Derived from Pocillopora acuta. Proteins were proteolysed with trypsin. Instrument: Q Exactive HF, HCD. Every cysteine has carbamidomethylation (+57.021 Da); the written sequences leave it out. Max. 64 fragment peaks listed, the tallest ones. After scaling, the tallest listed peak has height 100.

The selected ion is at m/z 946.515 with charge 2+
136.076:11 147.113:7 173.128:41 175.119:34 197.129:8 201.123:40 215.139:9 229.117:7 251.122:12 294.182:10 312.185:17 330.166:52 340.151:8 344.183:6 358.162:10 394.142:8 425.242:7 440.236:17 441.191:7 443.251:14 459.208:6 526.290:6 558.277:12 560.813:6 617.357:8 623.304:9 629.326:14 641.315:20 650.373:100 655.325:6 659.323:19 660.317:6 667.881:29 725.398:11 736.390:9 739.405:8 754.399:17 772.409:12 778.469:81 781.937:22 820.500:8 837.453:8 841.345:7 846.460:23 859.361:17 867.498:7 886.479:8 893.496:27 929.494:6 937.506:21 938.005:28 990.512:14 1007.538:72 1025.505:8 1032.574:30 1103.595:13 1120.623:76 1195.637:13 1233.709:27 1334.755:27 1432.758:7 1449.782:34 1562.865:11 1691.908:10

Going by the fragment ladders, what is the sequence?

With m/z 946.515 and charge 2+, the precursor has a neutral mass of 1891.015 Da.

The y ions, taken from the C-terminus, build up from water plus a proton (19.018):
y1 175.119: +156.101 = R
y3 440.236: +265.117 = a gap, perhaps H + Q
y5 650.373: +210.137 = a gap, perhaps L/I + P
y6 778.469: +128.096 = K
y7 893.496: +115.027 = D
y8 1007.538: +114.042 = N
y9 1120.623: +113.085 = L/I
y10 1233.709: +113.086 = L/I
y11 1334.755: +101.046 = T
y12 1449.782: +115.027 = D
y13 1562.865: +113.083 = L/I
y14 1691.908: +129.043 = E
Taking the last y ion from MH+ leaves 200.11 = a gap, perhaps L/I + S, or T + V

b series read N-terminus first; origin at a proton (1.007):
b2 201.123: +200.116 = a gap, perhaps L/I + S, or T + V
b3 330.166: +129.043 = E
b4 443.251: +113.085 = L/I
b5 558.277: +115.026 = D
b6 659.323: +101.046 = T
b7 772.409: +113.086 = L/I

So far the sequence reads [200.116]ELDTLLNDK[210.137][265.117]R, with masses in place of the unread parts. Mass does not tell L from I, so L stands for either.

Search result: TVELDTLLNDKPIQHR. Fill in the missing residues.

Gap 200.116 -> TV (200.116)
Gap 210.137 -> PI (210.137)
Gap 265.117 -> QH (265.117)
Peptide mass: 1891.016 Da (calculated).

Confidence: confident
Peak identities: 173.128 [a2] | 175.119 [y1] | 197.129 [internal TL-H2O] | 201.123 [b2] | 215.139 [internal TL] | 229.117 [internal VE] | 330.166 [b3] | 340.151 [internal ELD-H2O] | 358.162 [internal ELD] | 425.242 [b4-H2O] | 440.236 [y3] | 443.251 [b4] | 459.208 [internal ELDT] | 558.277 [b5] | 560.813 [y9^2] | 617.357 [y10^2] | 641.315 [b6-H2O] | 650.373 [y5] | 659.323 [b6] | 667.881 [y11^2] | 725.398 [y12^2] | 754.399 [b7-H2O] | 772.409 [b7] | 778.469 [y6] | 781.937 [y13^2] | 837.453 [y14-H2O^2] | 846.460 [y14^2] | 893.496 [y7] | 937.506 [parent-H2O^2] | 938.005 [parent-NH3^2] | 990.512 [y8-NH3] | 1007.538 [y8] | 1103.595 [y9-NH3] | 1120.623 [y9] | 1233.709 [y10] | 1334.755 [y11] | 1432.758 [y12-NH3] | 1449.782 [y12] | 1562.865 [y13] | 1691.908 [y14]